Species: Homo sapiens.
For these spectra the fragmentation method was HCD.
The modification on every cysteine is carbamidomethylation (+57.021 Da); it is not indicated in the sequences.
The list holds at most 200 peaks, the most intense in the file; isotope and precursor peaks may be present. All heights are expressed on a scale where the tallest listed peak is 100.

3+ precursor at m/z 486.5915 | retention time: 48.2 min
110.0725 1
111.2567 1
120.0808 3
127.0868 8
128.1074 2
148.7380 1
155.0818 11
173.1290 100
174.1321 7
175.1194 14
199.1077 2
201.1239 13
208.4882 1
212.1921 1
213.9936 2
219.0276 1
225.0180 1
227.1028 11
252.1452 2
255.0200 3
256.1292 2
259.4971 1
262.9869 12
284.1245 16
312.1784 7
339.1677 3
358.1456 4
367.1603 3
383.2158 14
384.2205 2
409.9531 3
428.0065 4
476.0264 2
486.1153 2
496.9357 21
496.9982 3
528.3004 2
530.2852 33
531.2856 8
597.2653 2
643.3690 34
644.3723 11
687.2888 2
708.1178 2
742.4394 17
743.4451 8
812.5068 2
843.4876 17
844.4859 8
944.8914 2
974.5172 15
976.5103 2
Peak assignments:
110.07 imm H
120.08 imm F
127.09 internal GP-28
155.08 internal GP
173.13 a(2)
174.13 a(2) iso1
175.12 y(1)
199.11 internal PE-28
201.12 b(2)
227.10 internal PE
284.12 internal GPE
312.18 y(2)
358.15 internal PEM
383.22 y(3)
384.22 y(3) iso1
530.29 y(4)
531.29 y(4) iso1
643.37 y(5)
644.37 y(5) iso1
742.44 y(6)
743.45 y(6) iso1
843.49 y(7)
844.49 y(7) iso1
Interpretation: SLGPEMTVLFAHR - secure
Formula: C65H104N18O18S | Theoretical neutral mass: 1456.7497 Da | Cleavages seen: 8 of 12 | Species: Homo sapiens | Precursor neutral mass: 1456.753 Da | Order not shown by the fragments: S1-L2, G3-M6